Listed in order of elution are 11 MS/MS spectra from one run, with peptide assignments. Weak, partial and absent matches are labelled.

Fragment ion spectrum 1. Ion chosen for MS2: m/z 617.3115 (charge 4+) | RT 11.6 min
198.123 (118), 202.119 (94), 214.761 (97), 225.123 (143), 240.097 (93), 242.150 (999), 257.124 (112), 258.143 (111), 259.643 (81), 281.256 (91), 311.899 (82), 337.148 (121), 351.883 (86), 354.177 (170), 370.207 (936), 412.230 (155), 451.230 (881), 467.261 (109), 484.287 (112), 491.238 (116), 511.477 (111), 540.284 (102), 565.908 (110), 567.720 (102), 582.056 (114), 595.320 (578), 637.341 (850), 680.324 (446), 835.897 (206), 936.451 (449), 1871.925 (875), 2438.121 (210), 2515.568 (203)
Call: IQQPQPSQTVSNHQQQPQHQK [90%]
Modifications: none; Molecular formula: C103H164N36O35; Bonds covered: 8 of 20; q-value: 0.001; Protein's organism: Paramecium tetraurelia; Neutral mass: 2465.217 Da
Fragment matches:
b2-NH3	225.123
b2	242.150
int. QQ	257.124
y2-NH3	258.143
int. QQP	354.177
b3	370.207
y3	412.230
int. QPQP	451.230
b4	467.261
int. QPQH	491.238
y4	540.284
b5	595.320
y5	637.341
y11++	680.324
y14-NH3++	835.897
y16++	936.451
y16	1871.925

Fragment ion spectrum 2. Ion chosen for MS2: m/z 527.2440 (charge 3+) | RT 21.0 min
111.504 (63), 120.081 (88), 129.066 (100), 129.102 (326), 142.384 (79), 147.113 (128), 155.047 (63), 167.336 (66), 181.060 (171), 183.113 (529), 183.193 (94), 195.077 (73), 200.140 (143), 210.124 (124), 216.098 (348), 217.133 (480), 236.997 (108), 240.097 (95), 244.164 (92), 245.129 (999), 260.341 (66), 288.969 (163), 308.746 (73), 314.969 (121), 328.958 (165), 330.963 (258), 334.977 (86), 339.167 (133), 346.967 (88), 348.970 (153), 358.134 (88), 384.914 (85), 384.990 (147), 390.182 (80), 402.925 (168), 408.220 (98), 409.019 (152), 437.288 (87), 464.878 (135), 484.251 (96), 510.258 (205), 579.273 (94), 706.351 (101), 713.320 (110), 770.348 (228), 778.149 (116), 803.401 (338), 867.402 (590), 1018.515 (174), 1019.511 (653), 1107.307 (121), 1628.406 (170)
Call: QVQQNDPSQM(+15.99)FNK [90%]
Modifications: oxidation on M10; Molecular formula: C65H102N20O24S; Bonds covered: 5 of 12; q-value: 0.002; Neutral mass: 1578.710 Da
Fragment matches:
F immonium	120.081
y1-H2O	129.102
y1	147.113
a2	200.140
b2-H2O	210.124
b3-NH3	339.167
y3	408.220
b4	484.251
y6-CH4SO	706.351
b6	713.320
y6	770.348
y7-CH4SO	803.401
y7	867.402

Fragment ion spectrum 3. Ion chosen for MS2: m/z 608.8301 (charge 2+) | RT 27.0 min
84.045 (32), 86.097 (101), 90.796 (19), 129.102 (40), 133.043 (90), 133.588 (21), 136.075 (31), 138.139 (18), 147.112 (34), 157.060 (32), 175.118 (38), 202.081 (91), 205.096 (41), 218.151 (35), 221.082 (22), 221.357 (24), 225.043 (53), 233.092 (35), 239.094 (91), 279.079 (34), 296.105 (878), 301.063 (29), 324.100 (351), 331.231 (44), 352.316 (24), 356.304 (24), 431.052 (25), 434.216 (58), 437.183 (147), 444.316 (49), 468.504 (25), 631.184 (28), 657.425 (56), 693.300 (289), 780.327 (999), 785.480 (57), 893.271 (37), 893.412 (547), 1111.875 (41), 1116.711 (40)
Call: SNTEQNVILAK [90%]
Modifications: none; Molecular formula: C51H89N15O19; Bonds covered: 7 of 10; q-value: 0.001; Neutral mass: 1215.646 Da
Fragment matches:
E-H2O immonium	84.045
L/I immonium	86.097
y1-H2O	129.102
y1	147.112
b2	202.081
y2	218.151
y3	331.231
y4	444.316
y6	657.425
y7	785.480

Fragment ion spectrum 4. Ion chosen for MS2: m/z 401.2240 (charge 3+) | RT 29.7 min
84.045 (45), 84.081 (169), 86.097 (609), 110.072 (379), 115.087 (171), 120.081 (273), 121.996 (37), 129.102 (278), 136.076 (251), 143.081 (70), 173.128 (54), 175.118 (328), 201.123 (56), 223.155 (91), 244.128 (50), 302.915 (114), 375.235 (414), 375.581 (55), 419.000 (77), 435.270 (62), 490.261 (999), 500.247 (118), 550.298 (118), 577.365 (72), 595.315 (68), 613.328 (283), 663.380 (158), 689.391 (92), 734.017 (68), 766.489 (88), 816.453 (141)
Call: AADKNLVDSLR [99%]
Modifications: none; Molecular formula: C50H88N16O18; Bonds covered: 7 of 10; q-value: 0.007; Neutral mass: 1200.650 Da
Fragment matches:
K-NH3 immonium	84.081
L/I immonium	86.097
a2	115.087
b2	143.081
int. SL-CO	173.128
y1	175.118
int. SL	201.123
int. DK	244.128
y3	375.235
y4	490.261
b5	500.247
b6-H2O	595.315
b6	613.328
y7	816.453

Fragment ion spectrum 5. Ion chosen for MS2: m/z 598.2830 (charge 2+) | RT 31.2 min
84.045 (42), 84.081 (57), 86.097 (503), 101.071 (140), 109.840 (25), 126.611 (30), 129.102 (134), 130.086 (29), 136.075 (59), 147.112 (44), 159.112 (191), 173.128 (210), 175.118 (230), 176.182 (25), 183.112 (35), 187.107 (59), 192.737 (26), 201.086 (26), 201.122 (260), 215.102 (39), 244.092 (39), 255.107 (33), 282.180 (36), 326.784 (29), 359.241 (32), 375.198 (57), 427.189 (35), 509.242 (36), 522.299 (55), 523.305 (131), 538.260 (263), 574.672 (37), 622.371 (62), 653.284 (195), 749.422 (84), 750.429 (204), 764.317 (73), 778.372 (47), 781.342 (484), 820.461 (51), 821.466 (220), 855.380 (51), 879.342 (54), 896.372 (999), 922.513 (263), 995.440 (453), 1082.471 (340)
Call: LSVDQDYAER [99%]
Modifications: none; Molecular formula: C50H78N14O20; Bonds covered: 8 of 9; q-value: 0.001; Neutral mass: 1194.551 Da
Fragment matches:
E-H2O immonium	84.045
L/I immonium	86.097
Q immonium	101.071
Y immonium	136.075
int. SV-CO	159.112
a2	173.128
y1	175.118
b2-H2O	183.112
int. SV	187.107
int. AE	201.086
b2	201.122
int. VD	215.102
int. DQ	244.092
b3-H2O	282.180
y3	375.198
y4	538.260
y5	653.284
y6-NH3	764.317
y6	781.342
y7-NH3	879.342
y7	896.372
y8	995.440
y9	1082.471

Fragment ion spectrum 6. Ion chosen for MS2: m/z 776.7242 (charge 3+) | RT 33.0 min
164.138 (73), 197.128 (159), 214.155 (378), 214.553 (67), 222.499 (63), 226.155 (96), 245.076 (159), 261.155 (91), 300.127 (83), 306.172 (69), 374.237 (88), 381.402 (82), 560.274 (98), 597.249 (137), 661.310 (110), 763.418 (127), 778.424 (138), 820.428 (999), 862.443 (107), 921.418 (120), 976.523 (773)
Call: QIDEEPKQQQQGVGGGQFLNK [90%]
Modifications: none; Molecular formula: C99H158N30O35; Bonds covered: 5 of 20; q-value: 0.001; Protein's organism: Paramecium tetraurelia; Neutral mass: 2327.151 Da
Fragment matches:
a2	214.155
int. PK	226.155
int. DE	245.076
y2	261.155
y3	374.237
b5-H2O	597.249
y7	763.418
y8	820.428
y10	976.523

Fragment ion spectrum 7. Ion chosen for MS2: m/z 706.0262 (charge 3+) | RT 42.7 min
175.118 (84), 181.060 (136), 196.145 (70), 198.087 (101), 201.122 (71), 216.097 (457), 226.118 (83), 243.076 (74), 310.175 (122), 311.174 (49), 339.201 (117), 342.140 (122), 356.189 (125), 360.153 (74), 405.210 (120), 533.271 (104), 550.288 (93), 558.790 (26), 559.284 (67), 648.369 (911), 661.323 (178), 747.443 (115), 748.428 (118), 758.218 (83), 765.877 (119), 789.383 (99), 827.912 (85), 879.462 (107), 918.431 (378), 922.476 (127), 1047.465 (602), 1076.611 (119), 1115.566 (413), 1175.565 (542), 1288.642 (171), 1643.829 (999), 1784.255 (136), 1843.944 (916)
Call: GSQSIINQLKEEQQQTER [99%]
Modifications: none; Molecular formula: C86H146N28O34; Bonds covered: 13 of 17; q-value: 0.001; Protein's organism: Paramecium tetraurelia; Neutral mass: 2115.057 Da
Fragment matches:
y1	175.118
int. SQ-H2O	198.087
int. SI	201.122
int. SQ	216.097
b4-H2O	342.140
int. INQ	356.189
b4	360.153
y3	405.210
y4	533.271
y5	661.323
y12++	765.877
y6	789.383
y7	918.431
y15++	922.476
y8	1047.465
y9	1175.565
y10	1288.642
y13	1643.829
y15	1843.944

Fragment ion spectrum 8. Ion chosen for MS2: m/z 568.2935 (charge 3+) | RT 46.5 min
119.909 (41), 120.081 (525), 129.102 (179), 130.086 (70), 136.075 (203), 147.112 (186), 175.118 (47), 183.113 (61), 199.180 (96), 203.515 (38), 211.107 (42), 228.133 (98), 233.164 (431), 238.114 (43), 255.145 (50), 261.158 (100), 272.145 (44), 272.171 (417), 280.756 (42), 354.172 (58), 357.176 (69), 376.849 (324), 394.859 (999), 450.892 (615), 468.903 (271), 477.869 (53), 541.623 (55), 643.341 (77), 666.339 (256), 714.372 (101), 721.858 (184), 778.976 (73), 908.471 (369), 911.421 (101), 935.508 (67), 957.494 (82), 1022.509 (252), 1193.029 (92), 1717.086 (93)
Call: IFLDEQDKAELEPR [90%]
Modifications: none; Molecular formula: C75H119N19O26; Bonds covered: 6 of 13; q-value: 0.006; Protein's organism: Paramecium tetraurelia; Neutral mass: 1701.859 Da
Fragment matches:
F immonium	120.081
y1	175.118
a2	233.164
y2-NH3	255.145
b2	261.158
y2	272.171
y5	643.341
y6	714.372
y12++	721.858
y8	957.494

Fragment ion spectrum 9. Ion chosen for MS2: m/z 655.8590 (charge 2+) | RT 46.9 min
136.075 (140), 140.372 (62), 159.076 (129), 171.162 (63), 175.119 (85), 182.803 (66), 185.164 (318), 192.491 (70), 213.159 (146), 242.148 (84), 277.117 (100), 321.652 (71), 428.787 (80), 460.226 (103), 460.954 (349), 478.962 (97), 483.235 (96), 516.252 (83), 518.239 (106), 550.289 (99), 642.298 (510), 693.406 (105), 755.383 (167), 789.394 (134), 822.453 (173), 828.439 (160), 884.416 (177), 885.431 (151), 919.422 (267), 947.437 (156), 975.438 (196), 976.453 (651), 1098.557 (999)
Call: VIFEEYLNKR [90%]
Modifications: none; Molecular formula: C61H95N15O17; Bonds covered: 4 of 9; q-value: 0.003; Neutral mass: 1309.703 Da
Fragment matches:
Y immonium	136.075
y1	175.119
a2	185.164
b2	213.159
y5	693.406
y6	822.453
y8	1098.557

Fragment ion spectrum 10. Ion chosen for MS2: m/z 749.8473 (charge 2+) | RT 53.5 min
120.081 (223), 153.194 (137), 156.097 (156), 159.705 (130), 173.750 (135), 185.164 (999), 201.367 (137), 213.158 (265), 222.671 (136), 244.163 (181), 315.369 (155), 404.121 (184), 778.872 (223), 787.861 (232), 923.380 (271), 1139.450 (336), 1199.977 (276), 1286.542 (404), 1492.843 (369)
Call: IVFSEFC(+57.02)DQEPK [90%]
Modifications: carbamidomethylation on C7; Molecular formula: C67H99N15O22S; Bonds covered: 4 of 11; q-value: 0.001; Protein's organism: Paramecium tetraurelia; Neutral mass: 1497.680 Da
Fragment matches:
F immonium	120.081
a2	185.164
b2	213.158
y2	244.163
int. C(+57.02)DQ	404.121
y7	923.380
y9	1139.450
y10	1286.542

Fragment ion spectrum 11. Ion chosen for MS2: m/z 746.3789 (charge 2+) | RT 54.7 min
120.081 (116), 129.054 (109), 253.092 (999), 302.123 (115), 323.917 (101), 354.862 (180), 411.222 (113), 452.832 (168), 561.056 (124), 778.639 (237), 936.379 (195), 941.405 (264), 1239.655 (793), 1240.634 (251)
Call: DHPTFEYLQLTK [60%] / anything else [40%]
Neutral mass: 1490.743 Da
Fragment matches:
F immonium	120.081
b2	253.092
y10	1239.655

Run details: Sample species: Paramecium tetraurelia. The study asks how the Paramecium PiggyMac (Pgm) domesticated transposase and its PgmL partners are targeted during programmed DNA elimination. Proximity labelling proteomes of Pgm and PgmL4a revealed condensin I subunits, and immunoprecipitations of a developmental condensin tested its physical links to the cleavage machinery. Proximity-labelled proteins separated in gel; plugs destained, reduced (DTT), alkylated (IAA), trypsin digested, ZipTip desalted; nano-LC C18 98-min gradient on Q Exactive Plus, positive mode, Top20 HCD DDA. Digestion protease: trypsin.